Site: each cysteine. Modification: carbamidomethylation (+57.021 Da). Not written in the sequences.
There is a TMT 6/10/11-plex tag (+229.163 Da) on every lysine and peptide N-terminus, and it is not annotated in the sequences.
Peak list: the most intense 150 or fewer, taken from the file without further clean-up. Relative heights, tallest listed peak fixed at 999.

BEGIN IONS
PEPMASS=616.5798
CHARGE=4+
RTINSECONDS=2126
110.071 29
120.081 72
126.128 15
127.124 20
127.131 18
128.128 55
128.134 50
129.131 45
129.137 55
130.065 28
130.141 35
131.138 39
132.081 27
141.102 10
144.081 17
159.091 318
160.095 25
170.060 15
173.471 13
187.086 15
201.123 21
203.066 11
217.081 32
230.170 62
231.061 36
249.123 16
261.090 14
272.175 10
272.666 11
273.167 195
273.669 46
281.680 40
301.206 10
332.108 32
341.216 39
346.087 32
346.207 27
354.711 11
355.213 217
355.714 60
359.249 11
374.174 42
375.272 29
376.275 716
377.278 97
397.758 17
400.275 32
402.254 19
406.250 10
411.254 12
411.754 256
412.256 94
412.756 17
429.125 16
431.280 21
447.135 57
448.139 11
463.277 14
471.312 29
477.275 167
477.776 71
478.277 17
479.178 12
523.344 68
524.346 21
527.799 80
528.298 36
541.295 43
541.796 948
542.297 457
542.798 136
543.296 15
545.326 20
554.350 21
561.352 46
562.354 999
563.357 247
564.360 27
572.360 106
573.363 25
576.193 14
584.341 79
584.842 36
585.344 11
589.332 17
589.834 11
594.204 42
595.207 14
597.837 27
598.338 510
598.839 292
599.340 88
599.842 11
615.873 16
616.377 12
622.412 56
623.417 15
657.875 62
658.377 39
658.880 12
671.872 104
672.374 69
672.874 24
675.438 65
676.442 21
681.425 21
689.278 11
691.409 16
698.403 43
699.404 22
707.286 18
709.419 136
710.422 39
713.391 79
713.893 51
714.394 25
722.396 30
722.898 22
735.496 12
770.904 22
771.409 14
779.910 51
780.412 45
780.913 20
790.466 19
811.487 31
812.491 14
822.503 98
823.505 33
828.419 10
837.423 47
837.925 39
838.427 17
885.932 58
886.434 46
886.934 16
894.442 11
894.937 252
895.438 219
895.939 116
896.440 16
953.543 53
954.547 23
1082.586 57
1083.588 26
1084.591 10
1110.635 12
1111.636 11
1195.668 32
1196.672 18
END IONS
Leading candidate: AVATHLMELFTDDDLWK [99%]
Modifications: only the fixed ones
Monoisotopic mass: 2462.2921 Da
Protein match: Trehalose synthase-like protein (CTHT_0019540, G0S338)
Species: Chaetomium thermophilum
Observed mass: 2462.290 Da
Stretches of unproven order: none
Ions assigned:
562.354	y2
541.796	b8++
376.275	y1
598.338	b9++
542.297	b8++ iso1
159.091	imm. W
598.839	b9++ iso1
411.754	b6++
894.937	b14++
563.357	y2 iso1
895.438	b14++ iso1
355.213	b5++
273.167	y2-NH3++
477.275	b7++
709.419	b5
542.798	b8++ iso2
895.939	b14++ iso2
572.360	b4
671.872	b10++
822.503	b6
377.278	y1 iso1
412.256	b6++ iso1
599.340	b9++ iso2
713.391	b11-H2O++
120.081	imm. F
477.776	b7++ iso1
672.374	b10++ iso1
675.438	y3
230.170	intact tag
355.714	b5++ iso1
885.932	b14-H2O++
447.135	internal TDDD
1082.586	b8
129.137	reporter
128.128	reporter
953.543	b7
713.893	b11-H2O++ iso1
779.910	b12++
128.134	reporter
837.423	b13++
273.669	y2-NH3++ iso1
886.434	b14-H2O++ iso1
129.131	reporter
780.412	b12++ iso1
374.174	internal LME
281.680	y2++
710.422	b5 iso1
837.925	b13++ iso1
131.138	reporter
231.061	internal DD
130.141	reporter
823.505	b6 iso1
332.108	internal TDD
400.275	b2
1195.668	b9
346.087	internal DDD
217.081	internal TD
722.396	b11++
110.071	imm. H
471.312	b3
564.360	y2 iso2
346.207	b5-H2O++
1083.588	b8 iso1
573.363	b4 iso1
714.394	b11-H2O++ iso2
160.095	imm. W iso1
672.874	b10++ iso2
954.547	b7 iso1
722.898	b11++ iso1
770.904	b12-H2O++
554.350	b4-H2O
681.425	a5
676.442	y3 iso1
127.124	reporter
780.913	b12++ iso2
545.326	y2-NH3
790.466	y4
127.131	reporter
1196.672	b9 iso1
589.332	b9-H2O++
838.427	b13++ iso2
478.277	b7++ iso2
412.756	b6++ iso2
886.934	b14-H2O++ iso2
691.409	b5-H2O
896.440	b14++ iso3
249.123	internal FT
543.296	b8++ iso3
126.128	reporter
261.090	internal ME
771.409	b12-H2O++ iso1
479.178	internal FTDD
359.249	y1-NH3
599.842	b9++ iso3
448.139	internal TDDD iso1
589.834	b9-H2O++ iso1
203.066	internal DD-CO
301.206	b1
828.419	b13-H2O++
1084.591	b8 iso2

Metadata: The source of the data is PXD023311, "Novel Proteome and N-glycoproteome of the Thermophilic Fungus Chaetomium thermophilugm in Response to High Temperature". The material is from Thermochaetoides thermophila. Mycelium ground in liquid nitrogen, phenol extraction, trypsin digestion, TMT-10plex labelling, high-pH reversed-phase fractionation; HILIC glycopeptide enrichment with PNGase F deglycosylation; nanoLC-MS/MS data-dependent acquisition on Orbitrap. The sample: strain: CGMCC 3.17990; material: mycelium; medium: CCM medium; time: 3 days growth; temperature: 30, 50 and 55 °C mixed in one TMT set; fraction: 6. The protein sample was treated with trypsin for digestion. MS/MS on Q Exactive Plus, fragmentation by HCD.